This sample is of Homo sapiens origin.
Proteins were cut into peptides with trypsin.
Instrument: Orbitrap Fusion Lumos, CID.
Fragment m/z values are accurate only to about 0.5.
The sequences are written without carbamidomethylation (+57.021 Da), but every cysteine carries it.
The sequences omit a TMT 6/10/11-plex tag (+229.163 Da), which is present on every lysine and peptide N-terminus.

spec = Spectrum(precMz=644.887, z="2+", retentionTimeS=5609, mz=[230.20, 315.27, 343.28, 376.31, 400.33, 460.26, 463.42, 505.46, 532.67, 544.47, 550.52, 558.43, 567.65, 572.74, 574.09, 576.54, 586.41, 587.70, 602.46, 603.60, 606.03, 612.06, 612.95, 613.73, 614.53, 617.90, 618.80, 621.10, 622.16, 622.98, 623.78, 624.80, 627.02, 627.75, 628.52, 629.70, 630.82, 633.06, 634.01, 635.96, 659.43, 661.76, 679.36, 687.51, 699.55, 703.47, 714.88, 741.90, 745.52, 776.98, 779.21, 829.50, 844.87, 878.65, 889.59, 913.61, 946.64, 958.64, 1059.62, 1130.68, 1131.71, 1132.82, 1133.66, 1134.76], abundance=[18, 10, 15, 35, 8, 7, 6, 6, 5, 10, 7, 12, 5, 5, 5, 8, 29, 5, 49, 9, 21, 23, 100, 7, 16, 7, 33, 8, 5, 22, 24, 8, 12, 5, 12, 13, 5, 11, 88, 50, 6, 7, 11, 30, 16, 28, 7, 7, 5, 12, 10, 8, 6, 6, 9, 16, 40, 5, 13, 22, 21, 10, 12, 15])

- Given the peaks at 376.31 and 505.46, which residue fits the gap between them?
  Observed difference: 129.15. Matching residue: glutamate (E). Residue mass: 129.04.

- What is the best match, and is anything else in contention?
  IGWTPEK
How sure: 0.99
Alternative assignments: none close

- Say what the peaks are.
  prec-18(2+) = 635.96, y3 = 602.46, y6 = 946.64, y1 = 376.31, b4 = 687.51, b3 = 586.41, y4 = 703.47, b6 = 913.61, b1 = 343.28, a3 = 558.43, a1 = 315.27, y3 iso1 = 603.60, y5 = 889.59, b2 = 400.33, a4 = 659.43, y2 = 505.46

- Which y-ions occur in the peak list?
  y1, y2, y3, y4, y5 and y6.

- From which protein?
  Protein TALPID3 (KIAA0586, Q9BVV6), residues 394 to 400.